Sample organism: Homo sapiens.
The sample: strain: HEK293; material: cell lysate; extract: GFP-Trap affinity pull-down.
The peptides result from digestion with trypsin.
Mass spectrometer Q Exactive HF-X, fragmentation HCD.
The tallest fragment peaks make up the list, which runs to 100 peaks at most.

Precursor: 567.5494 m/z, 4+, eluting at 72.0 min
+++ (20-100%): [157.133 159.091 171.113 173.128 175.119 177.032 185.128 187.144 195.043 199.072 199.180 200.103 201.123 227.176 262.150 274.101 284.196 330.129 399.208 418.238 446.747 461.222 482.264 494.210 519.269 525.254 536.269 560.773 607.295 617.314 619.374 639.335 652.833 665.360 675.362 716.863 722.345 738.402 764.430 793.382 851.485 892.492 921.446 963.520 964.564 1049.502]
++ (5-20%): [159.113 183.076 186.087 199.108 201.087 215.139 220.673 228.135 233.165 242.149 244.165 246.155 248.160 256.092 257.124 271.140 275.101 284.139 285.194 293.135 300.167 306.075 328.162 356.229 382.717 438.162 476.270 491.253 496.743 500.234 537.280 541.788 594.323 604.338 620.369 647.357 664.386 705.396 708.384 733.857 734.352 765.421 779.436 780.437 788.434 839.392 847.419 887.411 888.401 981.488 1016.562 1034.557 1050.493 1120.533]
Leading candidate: SPGPLAAAVAGAALAGAGAAWHHSR
Confidence: 0.98
Modifications: none | Theoretical neutral mass: 2266.1719 Da | Precursor mass error: -1.5 ppm | Intensity explained: 39% | Backbone bonds with an ion: 17 of 24 | Protein: Calcium uptake protein 2, mitochondrial (MICU2, Q8IYU8) | Location: 31-55 | Protein's organism: Homo sapiens | Residues the ladder does not order: S1-A7, G18-A19
Assigned peaks: 159.09 immonium W | 175.12 y1 | 186.09 int. GAG | 200.10 int. AGA | 228.14 int. VAG | 242.15 int. AAV | 257.12 int. AGAG | 262.15 y2 | 271.14 int. AGAA | 399.21 y3 | 461.22 y8++ | 496.74 y9++ | 525.25 y10++ | 536.27 y4 | 560.77 y11++ | 594.32 b7 | 617.31 y12++ | 647.36 b8-H2O | 652.83 y13++ | 665.36 b8 | 716.86 y15++ | 722.35 y5 | 764.43 b9 | 793.38 y6 | 892.49 b11 | 921.45 y8 | 963.52 b12 | 1016.56 b13-H2O | 1034.56 b13 | 1049.50 y10 | 1120.53 y11
Probably mixed in: GIILVYDITK, charge 2, m/z 567.84; its peaks: 171.11 b2 | 248.16 y2 | 284.20 b3 | 476.27 y4 | 639.34 y5 | 738.40 y6 | 851.49 y7 | 964.56 y8